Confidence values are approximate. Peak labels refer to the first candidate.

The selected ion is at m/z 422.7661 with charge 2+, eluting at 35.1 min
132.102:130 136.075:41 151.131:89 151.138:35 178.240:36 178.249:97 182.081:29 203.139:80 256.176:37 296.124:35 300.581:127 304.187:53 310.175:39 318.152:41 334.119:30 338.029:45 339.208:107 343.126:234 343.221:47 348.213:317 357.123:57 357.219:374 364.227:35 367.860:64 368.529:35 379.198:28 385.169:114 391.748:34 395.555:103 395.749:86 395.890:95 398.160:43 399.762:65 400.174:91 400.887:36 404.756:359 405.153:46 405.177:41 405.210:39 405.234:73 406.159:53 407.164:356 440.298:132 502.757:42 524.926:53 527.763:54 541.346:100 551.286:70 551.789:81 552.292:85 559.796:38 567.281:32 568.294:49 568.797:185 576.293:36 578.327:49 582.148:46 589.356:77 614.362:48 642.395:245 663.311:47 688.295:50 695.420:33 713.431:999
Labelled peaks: {"y1": 132.102, "y2": 203.139, "b2": 256.176, "y3": 304.187, "b7-H2O^2+": 348.213, "b7^2+": 357.219, "y7-H2O^2+": 364.227, "y4": 405.234, "b4": 440.298, "b5": 541.346, "y6": 589.356, "b6": 642.395, "b7-H2O": 695.420, "b7": 713.431}
Proposed peptide: VRIATTAL, 98%
Modifications: none
Chemical formula: C37H69N11O11
Matched intensity: 42%
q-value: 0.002
Protein match: Lysosomal-associated transmembrane protein 5 (LAPTM5, Q13571)
Organism: Homo sapiens
Neutral mass: 843.518 Da
Order taken from the database: V1-R2, I3-A4

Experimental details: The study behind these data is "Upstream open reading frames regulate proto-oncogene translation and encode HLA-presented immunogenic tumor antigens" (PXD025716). The analysed material came from Homo sapiens. Recorded for this sample: material: CD34-enriched hematopoietic progenitor cells from mobilized blood; clinical group: benign (no hematological malignancy); extract: HLA class I peptides (W6/32 immunoaffinity); method: nano-LC-MS/MS, Orbitrap Fusion Lumos, CID, positive. The samples were not digested with a protease. Spectra were acquired by CID fragmentation.